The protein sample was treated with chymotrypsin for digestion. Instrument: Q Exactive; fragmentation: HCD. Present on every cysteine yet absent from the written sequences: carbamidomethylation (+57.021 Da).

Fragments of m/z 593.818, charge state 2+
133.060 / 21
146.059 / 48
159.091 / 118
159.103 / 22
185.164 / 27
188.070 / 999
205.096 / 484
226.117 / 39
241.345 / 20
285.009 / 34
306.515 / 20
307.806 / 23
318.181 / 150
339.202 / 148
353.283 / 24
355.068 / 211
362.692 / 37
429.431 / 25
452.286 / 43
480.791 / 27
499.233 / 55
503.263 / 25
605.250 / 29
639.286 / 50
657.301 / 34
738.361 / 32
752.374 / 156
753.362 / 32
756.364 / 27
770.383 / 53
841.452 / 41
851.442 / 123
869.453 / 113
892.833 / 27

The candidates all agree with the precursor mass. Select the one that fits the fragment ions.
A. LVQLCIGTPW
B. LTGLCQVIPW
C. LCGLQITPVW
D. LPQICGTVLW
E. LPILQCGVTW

D

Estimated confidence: confident, 99%
Matched peaks: 159.091 -> imm W | 205.096 -> y1 | 226.117 -> internal-PQ | 318.181 -> y2 | 339.202 -> b3 | 452.286 -> b4 | 499.233 -> internal-PQIC | 657.301 -> internal-PQICGT | 752.374 -> b7-H2O | 753.362 -> b7-NH3 | 770.383 -> b7 | 851.442 -> b8-H2O | 869.453 -> b8